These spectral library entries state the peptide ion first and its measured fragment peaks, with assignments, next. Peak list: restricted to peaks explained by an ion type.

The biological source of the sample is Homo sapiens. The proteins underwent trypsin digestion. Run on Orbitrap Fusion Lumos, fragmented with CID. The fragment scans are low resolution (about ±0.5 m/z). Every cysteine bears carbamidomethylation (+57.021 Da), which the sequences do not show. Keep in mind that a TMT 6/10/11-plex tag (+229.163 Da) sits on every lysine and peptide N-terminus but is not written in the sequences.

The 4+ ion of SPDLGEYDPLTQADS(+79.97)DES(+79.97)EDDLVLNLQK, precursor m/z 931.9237
376.31	368	y1
422.88	140	y5²⁺
504.33	834	y2
505.26	151	y2 13C
617.32	301	y3
642.29	131	b4
714.37	159	y4-NH3
731.38	650	y4
808.99	610	b13²⁺
828.40	299	b6
844.54	437	y5
845.60	159	y5 13C
857.57	171	b14-H2O²⁺
866.56	100	b14²⁺
991.37	341	b7
997.54	108	y14²⁺
1054.98	98	y15²⁺
1090.80	332	y16²⁺
1106.46	999	b8
1107.61	288	b8 13C
1154.62	102	y17²⁺ or y8-NH3
1286.05	136	b21-H3PO4²⁺
1310.51	158	y20²⁺
1316.60	292	b10
1317.58	155	b10 13C
1392.28	484	b23-H3PO4²⁺
1417.74	108	b11
Conf.: almost certain

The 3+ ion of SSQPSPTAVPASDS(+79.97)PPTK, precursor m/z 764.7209
493.26	125	b8²⁺
532.26	68	b3
542.98	208	b9²⁺
555.93	210	y9-H3PO4²⁺
574.42	33	y3
604.88	999	y9²⁺
670.26	99	b12²⁺
699.29	43	b5-NH3
740.19	230	y12²⁺ or y13-H3PO4²⁺
838.33	26	y5
880.82	35	y15²⁺
914.31	22	b7
953.29	24	y6
985.39	87	b8
1040.42	25	y7
1084.72	670	b9
1110.55	81	y9-H3PO4
1208.50	203	y9
1209.50	88	y9 13C
1252.59	35	b11
Conf.: almost certain